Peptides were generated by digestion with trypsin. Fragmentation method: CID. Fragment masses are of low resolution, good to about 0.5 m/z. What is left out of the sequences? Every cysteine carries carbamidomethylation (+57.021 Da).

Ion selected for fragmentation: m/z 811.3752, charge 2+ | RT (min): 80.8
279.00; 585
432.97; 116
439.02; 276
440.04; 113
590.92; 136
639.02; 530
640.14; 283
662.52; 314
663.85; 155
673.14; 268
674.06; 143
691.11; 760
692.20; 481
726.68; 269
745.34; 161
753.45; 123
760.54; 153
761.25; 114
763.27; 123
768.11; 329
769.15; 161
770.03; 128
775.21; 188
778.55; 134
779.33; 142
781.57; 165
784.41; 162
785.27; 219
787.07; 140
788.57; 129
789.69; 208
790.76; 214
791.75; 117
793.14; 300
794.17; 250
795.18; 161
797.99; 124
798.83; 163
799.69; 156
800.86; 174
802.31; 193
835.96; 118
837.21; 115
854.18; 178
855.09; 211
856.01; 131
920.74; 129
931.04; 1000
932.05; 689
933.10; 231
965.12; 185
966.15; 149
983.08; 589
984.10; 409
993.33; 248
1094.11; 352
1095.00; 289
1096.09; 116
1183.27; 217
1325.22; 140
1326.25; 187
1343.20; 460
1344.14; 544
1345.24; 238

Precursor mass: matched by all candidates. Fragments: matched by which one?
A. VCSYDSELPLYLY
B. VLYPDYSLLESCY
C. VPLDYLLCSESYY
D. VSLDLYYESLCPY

VSLDLYYESLCPY, labeled D. b and y ions matched to peaks: 1 for A, 1 for B, 0 for C and 11 for D.

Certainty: 99%
Ion assignments:
y2: 279.00
y3: 439.02
y3 M+1: 440.04
y5: 639.02
y5 M+1: 640.14
b6-H2O: 673.14
b6-H2O M+1: 674.06
b6: 691.11
y6: 768.11
y6 M+1: 769.15
p-H2O++: 802.31
b7: 854.18
y7: 931.04
y7 M+1: 932.05
b8-H2O: 965.12
b8: 983.08
b8 M+1: 984.10
y8: 1094.11
y8 M+1: 1095.00
b10: 1183.27
b11-H2O: 1325.22
b11: 1343.20